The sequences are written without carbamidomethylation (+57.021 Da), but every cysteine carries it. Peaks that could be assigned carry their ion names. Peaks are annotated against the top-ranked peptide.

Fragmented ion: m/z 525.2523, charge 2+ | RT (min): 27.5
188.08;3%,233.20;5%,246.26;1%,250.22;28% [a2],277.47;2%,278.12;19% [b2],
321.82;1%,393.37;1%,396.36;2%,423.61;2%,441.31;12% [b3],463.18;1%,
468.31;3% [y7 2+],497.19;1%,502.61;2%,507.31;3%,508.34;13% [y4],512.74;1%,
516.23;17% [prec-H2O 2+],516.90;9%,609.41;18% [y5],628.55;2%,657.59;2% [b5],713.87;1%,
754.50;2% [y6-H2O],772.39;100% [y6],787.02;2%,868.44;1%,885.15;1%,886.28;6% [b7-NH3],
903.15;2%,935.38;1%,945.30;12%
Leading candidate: NYYTDFVK
ID confidence: almost certain, 99%
Mods: none; Formula: C50H68N10O15; Calculated monoisotopic mass: 1048.4866 Da; Mass error: +3.3 ppm; Bonds covered: 5 of 7; Observed mass: 1048.490 Da

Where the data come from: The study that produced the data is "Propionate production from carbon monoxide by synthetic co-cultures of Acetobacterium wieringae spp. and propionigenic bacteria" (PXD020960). Species in the dataset: Acetobacterium wieringae and Anaerotignum neopropionicum DSM 3847. The sample: strain: Acetobacterium wieringae strain JM + Anaerotignum neopropionicum DSM 3847; material: cell pellet; treatment: carbon monoxide with 20 mM acetate; medium: basal medium with 1 mM formate, 0.1 g/L yeast extract, 20 mM acetate, CO/N2/CO2 (50:30:20) headspace; time: day 4; extract: SDS lysate, in-gel trypsin digest; fraction: gel slice 2. Cleaved with trypsin. Precursors were fragmented using CID; instrument: LTQ Orbitrap. Fragment m/z values are accurate only to about 0.5.